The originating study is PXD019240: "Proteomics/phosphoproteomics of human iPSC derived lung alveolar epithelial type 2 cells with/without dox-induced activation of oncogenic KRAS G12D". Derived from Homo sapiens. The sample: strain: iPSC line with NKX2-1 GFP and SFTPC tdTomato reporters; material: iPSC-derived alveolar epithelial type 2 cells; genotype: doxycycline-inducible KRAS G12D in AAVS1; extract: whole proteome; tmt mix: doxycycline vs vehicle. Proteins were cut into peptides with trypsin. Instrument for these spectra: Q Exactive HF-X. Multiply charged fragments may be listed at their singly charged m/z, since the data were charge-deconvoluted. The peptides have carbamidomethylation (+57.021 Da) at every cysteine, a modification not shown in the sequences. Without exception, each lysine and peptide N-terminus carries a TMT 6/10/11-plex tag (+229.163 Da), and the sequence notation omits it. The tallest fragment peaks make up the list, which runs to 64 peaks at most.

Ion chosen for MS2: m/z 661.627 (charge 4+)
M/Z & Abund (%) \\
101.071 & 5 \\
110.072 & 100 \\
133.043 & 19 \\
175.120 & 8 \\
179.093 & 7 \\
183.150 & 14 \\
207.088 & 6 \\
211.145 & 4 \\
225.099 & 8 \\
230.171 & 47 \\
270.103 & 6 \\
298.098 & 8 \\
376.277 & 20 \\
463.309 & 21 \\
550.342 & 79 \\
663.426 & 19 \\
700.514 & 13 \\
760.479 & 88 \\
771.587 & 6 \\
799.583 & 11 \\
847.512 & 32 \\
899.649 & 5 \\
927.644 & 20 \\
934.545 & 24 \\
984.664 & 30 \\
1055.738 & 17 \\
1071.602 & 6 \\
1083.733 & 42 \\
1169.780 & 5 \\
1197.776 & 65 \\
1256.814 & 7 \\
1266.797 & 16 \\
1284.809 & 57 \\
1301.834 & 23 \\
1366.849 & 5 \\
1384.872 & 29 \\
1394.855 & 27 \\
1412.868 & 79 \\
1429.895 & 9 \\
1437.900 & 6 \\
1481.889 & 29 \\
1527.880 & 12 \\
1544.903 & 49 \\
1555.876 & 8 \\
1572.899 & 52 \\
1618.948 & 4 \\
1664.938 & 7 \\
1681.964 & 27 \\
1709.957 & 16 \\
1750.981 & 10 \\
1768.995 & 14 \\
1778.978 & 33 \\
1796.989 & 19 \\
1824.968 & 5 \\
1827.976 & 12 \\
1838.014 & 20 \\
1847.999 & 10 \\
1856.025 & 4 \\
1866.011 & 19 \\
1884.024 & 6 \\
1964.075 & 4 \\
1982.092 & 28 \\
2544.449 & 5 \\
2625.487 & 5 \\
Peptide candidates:
  LKVQGVNSQCHSSPISSK, 0.99
Modified residues: only the fixed ones; Calculated mass: 2642.4783 Da; Share of listed intensity explained: 85%; Cleavages seen: 16 of 17; Organism: Homo sapiens; Neutral mass: 2642.479 Da
Explained peaks:
376.277	y1 +K
463.309	y2 +S
550.342	y3 +S
663.426	y4 +I
760.479	y5 +P
847.512	y6 +S
934.545	y7 +S
1071.602	y8 +H
700.514	b2 +LK
799.583	b3 +V
927.644	b4 +Q
984.664	b5 +G
1083.733	b6 +V
1197.776	b7 +N
1284.809	b8 +S
1412.868	b9 +Q
1572.899	b10 +C
1709.957	b11 +H
1796.989	b12 +S
1884.024	b13 +S
1266.797	b8-18
1394.855	b9-18
1555.876	b10-17
1778.978	b12-18
1866.011	b13-18
771.587	a3
899.649	a4
1055.738	a6
1169.780	a7
1256.814	a8
1384.872	a9
1544.903	a10
1681.964	a11
1768.995	a12
1856.025	a13
183.150	int. PI-28
207.088	int. HS-18
211.145	int. PI
225.099	int. HS
270.103	int. CH-28
298.098	int. CH
101.071	Imm-Q
110.072	Imm-H
133.043	Imm-C(cam)
230.171	whole tag